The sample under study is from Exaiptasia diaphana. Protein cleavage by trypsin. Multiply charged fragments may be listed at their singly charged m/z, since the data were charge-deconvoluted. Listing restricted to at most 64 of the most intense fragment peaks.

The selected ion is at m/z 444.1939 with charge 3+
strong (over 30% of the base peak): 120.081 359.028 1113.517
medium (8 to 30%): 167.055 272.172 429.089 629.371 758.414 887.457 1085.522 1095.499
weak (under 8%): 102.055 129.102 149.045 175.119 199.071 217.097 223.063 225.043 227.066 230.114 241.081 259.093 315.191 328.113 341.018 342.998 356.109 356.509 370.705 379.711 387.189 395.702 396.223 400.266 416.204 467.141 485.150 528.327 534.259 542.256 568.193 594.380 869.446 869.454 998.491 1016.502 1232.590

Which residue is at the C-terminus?
R = arginine.

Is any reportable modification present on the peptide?
Yes, it carries phosphorylation on S2.

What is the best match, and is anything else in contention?
FS[Phospho]EEETQKPR
Est. probability: 0.99

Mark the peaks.
175.12	y1 +R
272.17	y2 +P
400.27	y3 +K
528.33	y4 +Q
629.37	y5 +T
315.19	y5++
758.41	y6 +E
379.71	y6++
887.46	y7 +E
1016.50	y8 +E
370.71	y6-H2O++
869.45	y7-H2O
998.49	y8-H2O
1085.52	y9-H3PO4
217.10	b2-H3PO4
230.11	int TQ
241.08	int EE-H2O
259.09	int EE
102.06	E immonium
120.08	F immonium